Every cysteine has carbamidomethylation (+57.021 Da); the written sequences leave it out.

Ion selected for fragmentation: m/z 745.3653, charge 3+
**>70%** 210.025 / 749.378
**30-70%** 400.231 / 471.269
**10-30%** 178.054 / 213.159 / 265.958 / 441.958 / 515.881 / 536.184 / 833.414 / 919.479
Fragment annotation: 213.159 = b2 | 400.231 = y4 | 471.269 = y5 | 749.378 = y7 | 919.479 = y9
Interpretation: VLTAIMPDESEEGIFMAGAPR
Confidence in the match: very likely, 90%
Other candidates: none in contention
Modifications: none; Elemental formula: C97H156N24O32S2; Intensity explained: 54%; Measured neutral mass: 2233.074 Da

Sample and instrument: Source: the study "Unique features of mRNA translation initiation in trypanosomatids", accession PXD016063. Species listed for the study: Leishmania tarentolae and Trypanosoma cruzi strain CL Brener. Digestion: trypsin. The instrument was Q Exactive.